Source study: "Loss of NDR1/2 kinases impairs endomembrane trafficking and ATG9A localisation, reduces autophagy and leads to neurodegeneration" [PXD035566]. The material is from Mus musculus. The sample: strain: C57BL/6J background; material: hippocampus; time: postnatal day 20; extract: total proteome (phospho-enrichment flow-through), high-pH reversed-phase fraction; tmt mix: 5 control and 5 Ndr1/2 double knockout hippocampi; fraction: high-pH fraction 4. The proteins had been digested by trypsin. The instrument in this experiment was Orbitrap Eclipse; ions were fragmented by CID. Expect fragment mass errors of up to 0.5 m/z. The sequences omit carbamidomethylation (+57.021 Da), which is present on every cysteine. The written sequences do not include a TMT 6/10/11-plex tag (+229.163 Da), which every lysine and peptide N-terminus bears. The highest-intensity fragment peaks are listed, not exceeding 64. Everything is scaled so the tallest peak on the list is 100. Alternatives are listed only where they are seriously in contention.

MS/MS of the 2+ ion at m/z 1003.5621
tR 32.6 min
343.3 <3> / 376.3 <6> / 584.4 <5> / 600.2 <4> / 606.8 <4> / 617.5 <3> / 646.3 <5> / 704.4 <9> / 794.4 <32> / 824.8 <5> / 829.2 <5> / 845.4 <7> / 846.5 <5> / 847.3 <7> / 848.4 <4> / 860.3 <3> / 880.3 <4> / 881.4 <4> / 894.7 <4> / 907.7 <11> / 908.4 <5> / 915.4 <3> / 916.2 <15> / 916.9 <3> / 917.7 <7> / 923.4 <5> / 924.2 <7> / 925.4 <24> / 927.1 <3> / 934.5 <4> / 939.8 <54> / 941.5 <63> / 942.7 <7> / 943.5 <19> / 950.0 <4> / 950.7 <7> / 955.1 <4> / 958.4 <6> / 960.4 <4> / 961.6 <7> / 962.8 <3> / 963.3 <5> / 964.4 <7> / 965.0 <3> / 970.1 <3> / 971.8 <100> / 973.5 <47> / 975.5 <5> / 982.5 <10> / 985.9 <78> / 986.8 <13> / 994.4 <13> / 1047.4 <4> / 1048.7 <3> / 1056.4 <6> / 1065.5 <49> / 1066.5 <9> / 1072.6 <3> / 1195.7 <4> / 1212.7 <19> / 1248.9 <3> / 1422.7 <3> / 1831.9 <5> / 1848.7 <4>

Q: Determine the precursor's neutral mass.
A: 2005.110 Da, i.e. (m/z − 1.00728) × 2.

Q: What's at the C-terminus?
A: Arginine, written R.

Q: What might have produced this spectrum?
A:
1. SAYQDRDKPAQIR, probability 99%

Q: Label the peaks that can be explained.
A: 584.4 y5, 606.8 y8^2+, 794.4 b5, 845.4 y12^2+, 907.7 b12-H2O^2+, 941.5 y6, 942.7 y6 isotope, 994.4 prec-H2O^2+, 1047.4 b7-H2O, 1065.5 b7, 1066.5 b7 isotope, 1195.7 y8-NH3, 1212.7 y8, 1422.7 b8, 1831.9 b12